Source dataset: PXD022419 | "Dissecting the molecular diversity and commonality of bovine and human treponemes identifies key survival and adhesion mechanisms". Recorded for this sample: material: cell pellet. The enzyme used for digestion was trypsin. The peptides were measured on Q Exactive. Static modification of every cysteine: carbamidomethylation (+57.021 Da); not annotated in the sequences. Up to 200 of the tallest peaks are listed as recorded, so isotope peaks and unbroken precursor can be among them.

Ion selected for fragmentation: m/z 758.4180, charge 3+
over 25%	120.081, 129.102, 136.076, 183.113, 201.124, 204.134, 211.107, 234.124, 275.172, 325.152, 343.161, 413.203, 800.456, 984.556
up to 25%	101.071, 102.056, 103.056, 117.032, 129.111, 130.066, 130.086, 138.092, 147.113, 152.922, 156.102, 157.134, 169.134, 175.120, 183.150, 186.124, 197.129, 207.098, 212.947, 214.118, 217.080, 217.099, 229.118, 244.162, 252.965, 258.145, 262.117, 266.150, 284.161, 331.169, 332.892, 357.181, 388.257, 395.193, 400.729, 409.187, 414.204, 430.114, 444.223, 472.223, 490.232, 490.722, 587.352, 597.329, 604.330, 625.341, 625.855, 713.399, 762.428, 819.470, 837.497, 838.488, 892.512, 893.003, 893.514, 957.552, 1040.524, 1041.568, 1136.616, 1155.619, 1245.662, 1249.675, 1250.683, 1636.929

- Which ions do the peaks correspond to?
  147.11  y1 +K
204.13  y2 +G
275.17  y3 +A
138.09  y3++
388.26  y4 +I
604.33  y6 +SE
800.46  y8 +PV
400.73  y8++
762.43  y15++
1636.93  y16 +L
892.51  y17++ +F
229.12  b2 +EV
343.16  b3 +N
490.23  b4 +F
129.10  y1-H2O
130.09  y1-NH3
186.12  y2-H2O
258.15  y3-NH3
1136.62  y12-H2O
211.11  b2-H2O
325.15  b3-H2O
472.22  b4-H2O
102.06  a1
201.12  a2
169.13  internal-VP-CO
197.13  internal-VP
214.12  internal-VN
217.08  internal-SE
234.12  internal-NF-CO
262.12  internal-NF
266.15  internal-PVS-H2O
284.16  internal-PVS
409.19  internal-NFF
413.20  internal-PVSE
597.33  internal-PVSEIA
120.08  imm F
414.20  internal-PVSE iso1

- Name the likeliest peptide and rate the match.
  EVNFFLVNRPSAVPVSEIAGK
Estimated probability: 0.99